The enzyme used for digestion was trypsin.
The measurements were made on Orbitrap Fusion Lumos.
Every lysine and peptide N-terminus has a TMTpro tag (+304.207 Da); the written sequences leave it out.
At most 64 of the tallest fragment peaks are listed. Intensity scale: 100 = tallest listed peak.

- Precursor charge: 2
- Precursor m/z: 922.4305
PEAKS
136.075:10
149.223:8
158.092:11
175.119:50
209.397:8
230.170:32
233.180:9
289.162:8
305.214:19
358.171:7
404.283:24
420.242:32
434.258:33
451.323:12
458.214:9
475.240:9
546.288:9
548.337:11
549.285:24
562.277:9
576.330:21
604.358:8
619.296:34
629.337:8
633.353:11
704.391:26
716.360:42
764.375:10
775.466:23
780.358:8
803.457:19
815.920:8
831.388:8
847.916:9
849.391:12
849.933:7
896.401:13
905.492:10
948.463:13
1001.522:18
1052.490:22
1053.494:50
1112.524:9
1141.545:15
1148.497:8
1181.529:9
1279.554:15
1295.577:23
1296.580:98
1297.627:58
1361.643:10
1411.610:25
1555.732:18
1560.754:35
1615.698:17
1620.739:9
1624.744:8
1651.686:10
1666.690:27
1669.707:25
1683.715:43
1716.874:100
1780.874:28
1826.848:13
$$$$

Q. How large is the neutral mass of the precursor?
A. 1842.846 Da, which is the difference m/z − 1.00728 multiplied by 2.

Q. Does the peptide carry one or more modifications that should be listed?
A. No reportable modification.

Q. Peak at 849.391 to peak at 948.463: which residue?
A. The spacing of 99.072 matches valine (V), whose residue mass is 99.068.

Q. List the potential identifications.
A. EDNEGVYNGSWGGR
Match confidence: near certain
Lower-ranked matches: none

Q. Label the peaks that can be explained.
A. Imm-Y = 136.08, y1-NH3 = 158.09, y1 = 175.12, y3 = 289.16, intact tag = 305.21, y7-H2O++ = 358.17, b1 = 434.26, y4-NH3 = 458.21, y4 = 475.24, b2 = 549.29, y5 = 562.28, y6 = 619.30, b5-H2O = 831.39, b5 = 849.39, y8 = 896.40, b6 = 948.46, y10 = 1052.49, y11 = 1181.53, y12 = 1295.58